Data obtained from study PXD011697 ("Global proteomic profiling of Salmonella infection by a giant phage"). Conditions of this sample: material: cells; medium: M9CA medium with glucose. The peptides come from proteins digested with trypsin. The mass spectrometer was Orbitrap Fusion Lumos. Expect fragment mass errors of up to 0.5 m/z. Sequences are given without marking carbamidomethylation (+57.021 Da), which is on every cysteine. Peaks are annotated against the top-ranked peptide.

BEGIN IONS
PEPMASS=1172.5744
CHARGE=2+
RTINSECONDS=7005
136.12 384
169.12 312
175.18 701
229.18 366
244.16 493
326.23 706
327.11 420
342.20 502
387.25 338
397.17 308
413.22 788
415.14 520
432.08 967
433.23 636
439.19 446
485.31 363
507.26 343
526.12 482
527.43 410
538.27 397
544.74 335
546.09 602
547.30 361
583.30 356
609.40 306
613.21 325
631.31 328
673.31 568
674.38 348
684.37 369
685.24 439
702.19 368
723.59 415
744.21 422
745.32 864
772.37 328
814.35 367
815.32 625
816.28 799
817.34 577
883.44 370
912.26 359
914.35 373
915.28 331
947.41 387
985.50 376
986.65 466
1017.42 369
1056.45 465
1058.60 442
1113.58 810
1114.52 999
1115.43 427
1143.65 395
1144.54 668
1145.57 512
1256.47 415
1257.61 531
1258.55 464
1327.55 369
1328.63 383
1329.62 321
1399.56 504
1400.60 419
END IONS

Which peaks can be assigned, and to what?
432.08 (y3), 673.31 (y5), 815.32 (y7), 914.35 (y8), 985.50 (y9), 1056.45 (y10), 1143.65 (y11), 1256.47 (y12), 1327.55 (y13), 415.14 (b4), 546.09 (b5), 1017.42 (b10), 744.21 (y6 or b7-H2O), 1328.63 (y13 isotope)

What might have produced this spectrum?
DANNMTDALAALSAAVAAQLPCR
Estimated confidence: 0.99

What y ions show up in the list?
y3, y5, y7, y8, y9, y10, y11, y12 and y13.